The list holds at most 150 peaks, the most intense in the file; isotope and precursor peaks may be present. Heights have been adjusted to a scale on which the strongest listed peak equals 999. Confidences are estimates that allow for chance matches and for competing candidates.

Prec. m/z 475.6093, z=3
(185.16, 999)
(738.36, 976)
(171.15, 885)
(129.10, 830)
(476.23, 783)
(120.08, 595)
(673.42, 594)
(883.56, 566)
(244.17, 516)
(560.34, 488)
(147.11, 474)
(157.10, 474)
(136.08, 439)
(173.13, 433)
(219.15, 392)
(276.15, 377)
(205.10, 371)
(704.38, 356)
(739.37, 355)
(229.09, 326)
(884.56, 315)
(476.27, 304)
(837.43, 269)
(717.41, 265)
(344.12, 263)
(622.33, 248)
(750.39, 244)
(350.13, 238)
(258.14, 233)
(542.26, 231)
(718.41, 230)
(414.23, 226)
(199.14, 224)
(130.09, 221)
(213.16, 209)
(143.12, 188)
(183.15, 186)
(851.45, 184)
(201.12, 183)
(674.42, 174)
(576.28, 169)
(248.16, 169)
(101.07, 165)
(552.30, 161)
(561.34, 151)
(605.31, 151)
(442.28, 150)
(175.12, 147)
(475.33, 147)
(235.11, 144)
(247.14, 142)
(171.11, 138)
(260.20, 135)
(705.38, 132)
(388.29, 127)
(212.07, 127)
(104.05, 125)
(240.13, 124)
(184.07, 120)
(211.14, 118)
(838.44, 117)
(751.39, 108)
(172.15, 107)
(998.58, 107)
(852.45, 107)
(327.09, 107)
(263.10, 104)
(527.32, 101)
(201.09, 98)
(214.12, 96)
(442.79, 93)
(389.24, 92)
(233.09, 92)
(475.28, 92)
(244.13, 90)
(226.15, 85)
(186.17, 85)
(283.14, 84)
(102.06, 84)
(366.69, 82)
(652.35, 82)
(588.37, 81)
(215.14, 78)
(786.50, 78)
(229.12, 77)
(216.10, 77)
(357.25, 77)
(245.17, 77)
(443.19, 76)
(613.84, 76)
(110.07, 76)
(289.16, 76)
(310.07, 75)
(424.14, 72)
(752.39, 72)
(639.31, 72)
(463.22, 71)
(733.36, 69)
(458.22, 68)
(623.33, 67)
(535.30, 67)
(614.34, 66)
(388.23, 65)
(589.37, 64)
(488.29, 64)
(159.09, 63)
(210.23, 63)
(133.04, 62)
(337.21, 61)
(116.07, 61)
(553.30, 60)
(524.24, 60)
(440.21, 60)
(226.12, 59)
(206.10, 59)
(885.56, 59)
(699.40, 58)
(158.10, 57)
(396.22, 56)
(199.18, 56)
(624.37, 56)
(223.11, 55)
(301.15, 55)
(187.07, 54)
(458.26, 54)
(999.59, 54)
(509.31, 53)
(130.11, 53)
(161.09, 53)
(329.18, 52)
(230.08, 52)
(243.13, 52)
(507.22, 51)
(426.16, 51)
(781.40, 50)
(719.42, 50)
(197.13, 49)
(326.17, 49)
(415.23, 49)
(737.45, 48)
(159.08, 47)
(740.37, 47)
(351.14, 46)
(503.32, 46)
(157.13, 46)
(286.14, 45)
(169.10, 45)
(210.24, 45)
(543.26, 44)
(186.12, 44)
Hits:
1. VVNNDPIIGDKLK	near certain
PTMs: none
Molecular formula: C63H109N17O20
Calculated mass: 1423.8035 Da
Intensity explained: 30%
Residues the ladder does not order: none
Ion assignments:
129.10 y1-18
130.09 y1-17
130.11 y1-18 M+1
147.11 y1
171.15 a2
172.15 a2 M+1
199.14 b2
260.20 y2
286.14 internal IGD
301.15 internal GDK
326.17 internal DPI
337.21 y6^2
344.12 internal NND
388.29 y3
414.23 internal IGDK
415.23 internal IGDK M+1
440.21 internal NDPI
442.28 y8^2
442.79 y8^2 M+1
443.19 internal VNND
503.32 y4
524.24 b5-18
542.26 b5
543.26 b5 M+1
560.34 y5
561.34 y5 M+1
613.84 y11^2
614.34 y11^2 M+1
624.37 internal PIIGDK
639.31 b6
673.42 y6
674.42 y6 M+1
786.50 y7
883.56 y8
884.56 y8 M+1
885.56 y8 M+2
998.58 y9
999.59 y9 M+1

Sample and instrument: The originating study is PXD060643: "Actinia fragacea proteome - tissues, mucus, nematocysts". Biological source: Actinia fragacea. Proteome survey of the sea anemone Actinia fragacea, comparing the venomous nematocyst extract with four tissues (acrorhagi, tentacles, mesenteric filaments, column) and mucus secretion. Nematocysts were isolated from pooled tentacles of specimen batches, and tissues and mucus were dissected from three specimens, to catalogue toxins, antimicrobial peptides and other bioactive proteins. Sample conditions: material: nematocysts; extract: SDT buffer protein extract, trypsin digest. The peptides result from digestion with trypsin. The mass spectrometer was Q Exactive HF.